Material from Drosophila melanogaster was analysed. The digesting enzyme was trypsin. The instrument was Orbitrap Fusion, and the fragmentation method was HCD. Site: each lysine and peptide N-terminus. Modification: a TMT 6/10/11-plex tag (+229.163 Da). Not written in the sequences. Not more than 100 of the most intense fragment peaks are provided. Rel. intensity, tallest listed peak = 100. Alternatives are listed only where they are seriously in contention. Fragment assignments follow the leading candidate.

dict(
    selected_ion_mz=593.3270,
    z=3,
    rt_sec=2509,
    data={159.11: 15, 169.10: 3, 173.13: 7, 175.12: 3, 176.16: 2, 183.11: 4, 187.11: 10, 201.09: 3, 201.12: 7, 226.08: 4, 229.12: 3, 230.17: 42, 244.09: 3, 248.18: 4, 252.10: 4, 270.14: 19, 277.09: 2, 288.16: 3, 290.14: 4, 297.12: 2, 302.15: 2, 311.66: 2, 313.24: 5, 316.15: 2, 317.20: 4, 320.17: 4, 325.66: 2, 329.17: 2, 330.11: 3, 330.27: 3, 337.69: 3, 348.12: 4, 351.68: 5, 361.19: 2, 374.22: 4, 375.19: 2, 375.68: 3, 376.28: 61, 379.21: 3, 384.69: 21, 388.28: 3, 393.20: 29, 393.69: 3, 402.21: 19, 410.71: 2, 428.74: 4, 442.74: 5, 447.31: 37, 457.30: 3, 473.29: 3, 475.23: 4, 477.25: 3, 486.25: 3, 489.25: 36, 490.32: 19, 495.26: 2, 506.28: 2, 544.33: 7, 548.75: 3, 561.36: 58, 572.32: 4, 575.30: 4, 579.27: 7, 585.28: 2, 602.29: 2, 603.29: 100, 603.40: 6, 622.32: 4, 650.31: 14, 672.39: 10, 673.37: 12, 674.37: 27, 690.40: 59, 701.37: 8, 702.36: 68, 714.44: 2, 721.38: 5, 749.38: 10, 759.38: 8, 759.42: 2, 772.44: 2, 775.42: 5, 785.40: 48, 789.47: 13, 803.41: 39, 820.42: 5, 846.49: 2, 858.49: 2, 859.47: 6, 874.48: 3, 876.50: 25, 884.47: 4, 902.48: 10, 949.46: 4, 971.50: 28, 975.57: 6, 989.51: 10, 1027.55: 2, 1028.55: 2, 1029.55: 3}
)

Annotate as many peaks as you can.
{"y1": 376.28, "y2": 447.31, "y3": 561.36, "y4": 690.40, "y5": 789.47, "y6": 876.50, "y7": 975.57, "b1": 317.20, "b2": 374.22, "b3": 489.25, "b4": 603.29, "b5": 702.36, "b6": 803.41, "b7": 902.48, "b8": 989.51, "y3-NH3": 544.33, "y4-H2O": 672.39, "y4-NH3": 673.37, "y5-NH3": 772.44, "y6-H2O": 858.49, "y6-NH3": 859.47, "b4-H2O": 585.28, "b6-H2O": 785.40, "b7-H2O": 884.47, "b8-H2O": 971.50, "a4": 575.30, "a5": 674.37, "a6": 775.42, "a7": 874.48, "internal-VS-CO": 159.11, "internal-VS-H2O": 169.10, "internal-VT-CO": 173.13, "internal-VT-H2O": 183.11, "internal-VS": 187.11, "internal-VT": 201.12, "internal-EN-H2O": 226.08, "internal-VE": 229.12, "internal-EN": 244.09, "internal-TVS-H2O": 270.14, "internal-TVS": 288.16, "internal-SVE": 316.15, "tag ion": 230.17}

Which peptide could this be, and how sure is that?
#1 SGDNVTVSVENAK (high)

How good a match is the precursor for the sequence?
Using the theoretical m/z of 593.3281, one obtains an error of -1.8 ppm.

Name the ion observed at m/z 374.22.
The ion b2 gives the peak at m/z 374.22; it corresponds to the first 2 residues (SG), charge 1+.

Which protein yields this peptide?
Dihydrolipoyl dehydrogenase (Dld, Q9VVL7), residues 280 to 292.

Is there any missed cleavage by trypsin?
None present.